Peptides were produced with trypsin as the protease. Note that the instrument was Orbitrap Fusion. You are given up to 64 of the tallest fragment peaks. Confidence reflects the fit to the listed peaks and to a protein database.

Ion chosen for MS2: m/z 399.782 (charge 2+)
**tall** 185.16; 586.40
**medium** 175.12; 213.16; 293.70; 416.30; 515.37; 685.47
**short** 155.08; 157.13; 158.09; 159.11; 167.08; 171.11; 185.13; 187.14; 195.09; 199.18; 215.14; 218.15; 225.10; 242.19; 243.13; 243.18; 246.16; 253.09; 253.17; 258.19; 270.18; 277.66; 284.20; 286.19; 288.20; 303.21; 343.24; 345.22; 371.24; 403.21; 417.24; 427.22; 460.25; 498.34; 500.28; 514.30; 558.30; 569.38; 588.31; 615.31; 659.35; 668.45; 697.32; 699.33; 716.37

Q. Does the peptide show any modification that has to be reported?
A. None to report.

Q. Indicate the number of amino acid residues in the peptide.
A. 7 residues.

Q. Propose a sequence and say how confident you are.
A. IVAVLKR, near certain

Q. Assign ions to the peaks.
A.
158.09  y1-NH3
171.11  int(VA)
175.12  y1
185.16  a2
213.16  b2
242.19  int(LK)
258.19  y4++
270.18  int(VAV)
284.20  b3
286.19  y2-NH3
293.70  y5++
303.21  y2
343.24  y6++
416.30  y3
498.34  y4-NH3
515.37  y4
569.38  y5-NH3
586.40  y5
668.45  y6-NH3
685.47  y6
Probable co-eluting peptide: LLDHGAQDVAR, 3+, precursor 398.88. Ions: y2 246.16, y3 345.22, y4 460.25, y5 588.31, y6 659.35, y7 716.37